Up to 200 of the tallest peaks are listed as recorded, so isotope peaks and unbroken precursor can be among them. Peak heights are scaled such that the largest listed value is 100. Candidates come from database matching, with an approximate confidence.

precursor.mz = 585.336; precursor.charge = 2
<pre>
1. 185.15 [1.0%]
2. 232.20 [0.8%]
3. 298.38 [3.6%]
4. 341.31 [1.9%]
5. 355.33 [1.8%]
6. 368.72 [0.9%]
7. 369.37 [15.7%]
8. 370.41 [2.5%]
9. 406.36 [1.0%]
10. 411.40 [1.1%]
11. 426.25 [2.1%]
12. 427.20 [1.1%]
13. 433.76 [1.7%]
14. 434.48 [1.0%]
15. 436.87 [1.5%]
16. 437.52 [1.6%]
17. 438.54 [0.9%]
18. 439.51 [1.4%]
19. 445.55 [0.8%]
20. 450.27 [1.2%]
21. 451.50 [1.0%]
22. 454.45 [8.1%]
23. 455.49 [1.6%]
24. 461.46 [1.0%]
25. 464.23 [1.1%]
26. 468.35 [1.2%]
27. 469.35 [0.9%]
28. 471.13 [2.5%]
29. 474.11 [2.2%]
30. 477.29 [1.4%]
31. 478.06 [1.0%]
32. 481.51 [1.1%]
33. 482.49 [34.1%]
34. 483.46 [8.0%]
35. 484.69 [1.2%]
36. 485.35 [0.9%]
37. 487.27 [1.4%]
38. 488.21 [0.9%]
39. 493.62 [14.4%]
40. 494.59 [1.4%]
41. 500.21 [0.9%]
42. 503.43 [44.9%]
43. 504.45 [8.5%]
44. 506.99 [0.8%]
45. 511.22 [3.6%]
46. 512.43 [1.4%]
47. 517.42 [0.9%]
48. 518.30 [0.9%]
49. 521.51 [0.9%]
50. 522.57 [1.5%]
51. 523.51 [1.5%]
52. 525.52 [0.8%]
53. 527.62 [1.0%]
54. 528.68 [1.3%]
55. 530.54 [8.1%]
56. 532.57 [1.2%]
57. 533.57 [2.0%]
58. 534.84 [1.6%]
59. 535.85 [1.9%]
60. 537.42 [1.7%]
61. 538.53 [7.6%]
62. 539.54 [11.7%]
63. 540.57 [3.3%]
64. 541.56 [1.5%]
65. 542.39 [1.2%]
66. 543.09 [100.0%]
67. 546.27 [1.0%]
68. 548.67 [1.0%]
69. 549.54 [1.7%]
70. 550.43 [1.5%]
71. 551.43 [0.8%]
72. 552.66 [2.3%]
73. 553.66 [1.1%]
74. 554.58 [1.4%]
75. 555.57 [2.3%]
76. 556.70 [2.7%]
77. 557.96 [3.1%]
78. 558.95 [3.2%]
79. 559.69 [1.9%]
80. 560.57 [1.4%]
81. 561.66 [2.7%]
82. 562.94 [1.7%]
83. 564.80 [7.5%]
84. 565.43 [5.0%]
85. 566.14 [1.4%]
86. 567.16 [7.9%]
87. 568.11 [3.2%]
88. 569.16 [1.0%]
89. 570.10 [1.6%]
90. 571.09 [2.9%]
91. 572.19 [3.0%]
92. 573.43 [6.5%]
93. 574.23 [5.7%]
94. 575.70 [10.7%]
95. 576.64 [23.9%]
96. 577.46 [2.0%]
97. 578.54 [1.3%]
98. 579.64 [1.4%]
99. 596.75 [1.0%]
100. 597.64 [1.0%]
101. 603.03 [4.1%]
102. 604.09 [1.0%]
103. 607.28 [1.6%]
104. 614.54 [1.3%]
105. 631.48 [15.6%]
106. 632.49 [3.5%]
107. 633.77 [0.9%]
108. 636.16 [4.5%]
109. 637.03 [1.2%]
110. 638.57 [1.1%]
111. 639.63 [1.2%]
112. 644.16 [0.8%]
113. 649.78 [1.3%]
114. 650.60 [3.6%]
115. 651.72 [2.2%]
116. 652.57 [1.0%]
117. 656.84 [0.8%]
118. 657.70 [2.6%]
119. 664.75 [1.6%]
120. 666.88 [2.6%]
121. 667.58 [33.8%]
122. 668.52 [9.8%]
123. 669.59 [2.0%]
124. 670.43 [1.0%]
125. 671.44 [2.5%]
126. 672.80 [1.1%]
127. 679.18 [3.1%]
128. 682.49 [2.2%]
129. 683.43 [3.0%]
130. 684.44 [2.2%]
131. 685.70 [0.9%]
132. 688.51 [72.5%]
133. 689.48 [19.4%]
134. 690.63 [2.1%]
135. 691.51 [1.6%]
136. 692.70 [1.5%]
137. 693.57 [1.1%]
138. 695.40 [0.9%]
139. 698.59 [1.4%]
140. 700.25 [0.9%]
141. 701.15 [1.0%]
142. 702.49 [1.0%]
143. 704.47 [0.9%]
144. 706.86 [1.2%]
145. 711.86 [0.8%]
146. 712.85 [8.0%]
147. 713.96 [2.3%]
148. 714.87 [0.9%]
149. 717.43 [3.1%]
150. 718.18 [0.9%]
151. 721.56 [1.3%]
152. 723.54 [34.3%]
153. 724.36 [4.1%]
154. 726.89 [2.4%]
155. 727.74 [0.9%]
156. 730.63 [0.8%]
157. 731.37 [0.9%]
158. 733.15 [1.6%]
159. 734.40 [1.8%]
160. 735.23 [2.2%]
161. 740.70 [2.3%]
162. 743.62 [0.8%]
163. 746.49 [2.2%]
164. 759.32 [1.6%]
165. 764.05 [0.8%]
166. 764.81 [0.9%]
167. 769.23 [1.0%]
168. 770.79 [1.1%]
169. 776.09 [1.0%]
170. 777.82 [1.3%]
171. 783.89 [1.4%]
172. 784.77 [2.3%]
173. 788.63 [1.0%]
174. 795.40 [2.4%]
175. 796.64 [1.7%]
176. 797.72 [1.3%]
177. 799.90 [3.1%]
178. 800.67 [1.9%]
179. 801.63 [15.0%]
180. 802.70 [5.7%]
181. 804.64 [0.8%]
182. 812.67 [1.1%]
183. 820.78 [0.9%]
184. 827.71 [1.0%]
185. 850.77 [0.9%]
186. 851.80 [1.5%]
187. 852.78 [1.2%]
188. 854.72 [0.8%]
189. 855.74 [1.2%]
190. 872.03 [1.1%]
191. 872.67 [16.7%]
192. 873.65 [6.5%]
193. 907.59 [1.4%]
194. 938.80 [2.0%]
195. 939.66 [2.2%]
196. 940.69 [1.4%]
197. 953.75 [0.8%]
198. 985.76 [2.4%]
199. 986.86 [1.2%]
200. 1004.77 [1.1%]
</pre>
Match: ALIALGQPSSGR (near certain)
Elemental formula: C50H88N16O16
Calculated monoisotopic mass: 1168.6564 Da
Backbone bonds with an ion: 6 of 11
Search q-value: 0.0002
Protein's organism: Selaginella moellendorffii
Neutral mass: 1168.657 Da
Order taken from the database: A1-L2, P8-R12
Assignments: 298.38 is b3 | 369.37 is b4 | 370.41 is b4 M+1 | 454.45 is a5 | 482.49 is b5 | 483.46 is b5 M+1 | 493.62 is y10^2 | 503.43 is y5 | 504.45 is y5 M+1 | 539.54 is b6 | 540.57 is b6 M+1 | 576.64 is precursor-18^2 | 631.48 is y6 | 632.49 is y6 M+1 | 650.60 is b7-17 | 667.58 is b7 | 668.52 is b7 M+1 | 671.44 is y7-17 | 688.51 is y7 | 689.48 is y7 M+1 | 801.63 is y8 | 802.70 is y8 M+1 | 872.67 is y9 | 873.65 is y9 M+1 | 985.76 is y10 | 986.86 is y10 M+1

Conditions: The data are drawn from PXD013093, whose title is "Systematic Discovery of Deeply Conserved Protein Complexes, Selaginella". Sample organism: Selaginella moellendorffii. The sample: run type: fraction series; material: green tissue; extract: native protein extract, size exclusion chromatography; fraction: SEC fraction 23. The enzyme used for digestion was trypsin. The instrument was Orbitrap Fusion Lumos. Fragments were measured at unit resolution, so match them within 0.5 m/z.